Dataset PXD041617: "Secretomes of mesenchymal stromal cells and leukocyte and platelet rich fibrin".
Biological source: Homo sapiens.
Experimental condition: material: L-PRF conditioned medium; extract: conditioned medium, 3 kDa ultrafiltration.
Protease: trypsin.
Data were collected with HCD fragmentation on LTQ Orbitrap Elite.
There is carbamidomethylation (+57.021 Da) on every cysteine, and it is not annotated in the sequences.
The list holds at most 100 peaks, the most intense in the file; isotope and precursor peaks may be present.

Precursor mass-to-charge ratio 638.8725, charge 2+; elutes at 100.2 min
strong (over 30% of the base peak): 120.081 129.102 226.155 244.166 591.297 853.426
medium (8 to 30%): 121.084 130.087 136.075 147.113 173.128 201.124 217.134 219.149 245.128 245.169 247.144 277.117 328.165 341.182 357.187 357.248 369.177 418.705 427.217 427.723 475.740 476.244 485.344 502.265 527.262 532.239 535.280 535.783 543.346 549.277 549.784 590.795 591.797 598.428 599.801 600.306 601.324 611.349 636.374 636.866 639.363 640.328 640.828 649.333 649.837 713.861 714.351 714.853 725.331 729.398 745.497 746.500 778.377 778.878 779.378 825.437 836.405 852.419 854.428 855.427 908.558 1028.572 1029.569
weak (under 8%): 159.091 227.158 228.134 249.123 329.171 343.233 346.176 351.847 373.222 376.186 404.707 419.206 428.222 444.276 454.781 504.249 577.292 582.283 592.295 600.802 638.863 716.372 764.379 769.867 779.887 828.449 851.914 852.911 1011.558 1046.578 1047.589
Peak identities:
120.081 imm F
129.102 y1-H2O
147.113 y1
136.075 imm Y
357.248 y3
745.497 y6
341.182 a4
908.558 y7
369.177 b4
485.344 y4
532.239 b5
130.087 y1-NH3
121.084 imm F M+1
598.428 y5
746.500 y6 M+1
454.781 y7²⁺
638.863 precursor²⁺
Proposed sequence: Q[Ammonia-loss]SGLYFIKPLK
Match confidence: 0.65
Not ruled out: none found